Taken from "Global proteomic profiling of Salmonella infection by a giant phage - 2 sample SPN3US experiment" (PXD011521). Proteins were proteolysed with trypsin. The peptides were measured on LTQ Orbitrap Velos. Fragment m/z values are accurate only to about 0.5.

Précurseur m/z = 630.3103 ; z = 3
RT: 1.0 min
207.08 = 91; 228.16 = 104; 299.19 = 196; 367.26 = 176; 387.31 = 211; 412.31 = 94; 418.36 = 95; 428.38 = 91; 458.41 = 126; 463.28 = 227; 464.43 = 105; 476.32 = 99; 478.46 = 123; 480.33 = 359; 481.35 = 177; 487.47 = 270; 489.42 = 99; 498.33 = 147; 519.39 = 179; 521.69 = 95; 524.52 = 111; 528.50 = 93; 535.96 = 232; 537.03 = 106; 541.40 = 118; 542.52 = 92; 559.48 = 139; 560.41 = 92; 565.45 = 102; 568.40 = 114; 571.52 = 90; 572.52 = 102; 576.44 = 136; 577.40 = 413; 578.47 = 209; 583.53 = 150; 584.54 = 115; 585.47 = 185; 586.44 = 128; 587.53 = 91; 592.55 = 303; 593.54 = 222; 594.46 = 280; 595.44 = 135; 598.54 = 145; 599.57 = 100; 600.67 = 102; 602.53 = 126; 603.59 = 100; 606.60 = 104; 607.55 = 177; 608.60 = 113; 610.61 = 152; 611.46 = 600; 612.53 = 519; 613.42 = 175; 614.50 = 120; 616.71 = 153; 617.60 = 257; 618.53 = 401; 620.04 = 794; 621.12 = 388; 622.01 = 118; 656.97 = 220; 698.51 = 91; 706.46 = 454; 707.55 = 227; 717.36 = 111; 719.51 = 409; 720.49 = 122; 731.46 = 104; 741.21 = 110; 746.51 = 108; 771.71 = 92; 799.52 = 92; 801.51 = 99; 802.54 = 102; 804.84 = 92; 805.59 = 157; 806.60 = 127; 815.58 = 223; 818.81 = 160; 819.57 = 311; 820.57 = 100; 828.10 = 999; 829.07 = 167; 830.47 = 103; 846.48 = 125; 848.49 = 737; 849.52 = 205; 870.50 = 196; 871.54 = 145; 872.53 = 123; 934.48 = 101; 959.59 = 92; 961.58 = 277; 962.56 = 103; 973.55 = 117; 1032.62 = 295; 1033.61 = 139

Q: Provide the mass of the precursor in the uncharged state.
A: A neutral mass of 1887.909 Da follows from (m/z − 1.00728) × 3.

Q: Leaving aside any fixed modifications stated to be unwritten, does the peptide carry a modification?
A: No, nothing to report.

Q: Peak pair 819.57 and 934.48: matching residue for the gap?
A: The step is 114.91; aspartate (D) has residue mass 115.03 and matches it.

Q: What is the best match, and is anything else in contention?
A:
* AYGVHLGQEDLETTDLK (99%)

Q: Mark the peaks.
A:
ion	m/z
y(15)++	828.10
y(6)	706.46
y(5)	577.40
y(7)	819.57
b(11)++	592.55
b(10)++	535.96
b(15)++	815.58
b(12)++	656.97
y(5) isotope	578.47
b(9)++	478.46
y(8)	934.48
y(7) isotope	820.57
y(4)	476.32
y(14)++	799.52
b(7) or b(13)-H2O++	698.51

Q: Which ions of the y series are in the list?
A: y4, y5, y6, y7, y8, y14 and y15.

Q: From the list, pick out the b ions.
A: b9, b10, b11, b12 and b15.